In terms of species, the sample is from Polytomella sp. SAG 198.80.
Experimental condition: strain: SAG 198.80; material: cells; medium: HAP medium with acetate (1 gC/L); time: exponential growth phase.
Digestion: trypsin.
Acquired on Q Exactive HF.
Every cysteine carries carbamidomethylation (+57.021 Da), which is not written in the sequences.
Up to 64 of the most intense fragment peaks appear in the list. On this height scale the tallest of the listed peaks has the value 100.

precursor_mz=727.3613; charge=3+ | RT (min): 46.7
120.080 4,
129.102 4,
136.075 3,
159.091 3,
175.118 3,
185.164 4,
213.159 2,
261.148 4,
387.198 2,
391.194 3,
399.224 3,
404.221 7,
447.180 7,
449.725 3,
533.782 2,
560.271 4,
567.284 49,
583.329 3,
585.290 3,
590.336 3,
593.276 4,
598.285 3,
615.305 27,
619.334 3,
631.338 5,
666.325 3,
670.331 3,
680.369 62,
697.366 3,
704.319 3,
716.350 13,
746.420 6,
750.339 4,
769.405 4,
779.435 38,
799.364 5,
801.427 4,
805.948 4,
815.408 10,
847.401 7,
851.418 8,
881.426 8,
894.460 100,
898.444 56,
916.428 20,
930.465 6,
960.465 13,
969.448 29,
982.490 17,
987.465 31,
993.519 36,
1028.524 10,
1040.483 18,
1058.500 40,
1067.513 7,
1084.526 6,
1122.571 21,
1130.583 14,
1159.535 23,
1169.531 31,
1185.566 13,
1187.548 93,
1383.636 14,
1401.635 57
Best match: ESSDLREVAAEVDVLYQTR (prob. 99%)
Modifications: none
Molecular formula: C92H150N26O35
Theoretical neutral mass: 2179.0757 Da
Mass error: -6.2 ppm
Explained intensity: 68%
Backbone bonds with an ion: 11 of 18
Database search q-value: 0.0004
From protein: aspartate carbamoyltransferase (PPAR00522_LOCUS6711, A0A7S0YB25)
Order not shown by the fragments: E1-S2, S3-V8, Q17-T18
Ions assigned:
| m/z | ion |
|---|---|
| 175.118 | y1 |
| 404.221 | y3 |
| 567.284 | y4 |
| 680.369 | y5 |
| 779.435 | y6 |
| 894.460 | y7 |
| 993.519 | y8 |
| 1122.571 | y9 |
| 982.490 | y17++ |
| 916.428 | b8 |
| 987.465 | b9 |
| 1058.500 | b10 |
| 1187.548 | b11 |
| 1401.635 | b13 |
| 387.198 | y3-NH3 |
| 930.465 | y16-NH3++ |
| 969.448 | b9-H2O |
| 1040.483 | b10-H2O |
| 1169.531 | b11-H2O |
| 1383.636 | b13-H2O |
| 185.164 | VL-CO internal |
| 213.159 | VL internal |
| 136.075 | imm. Y |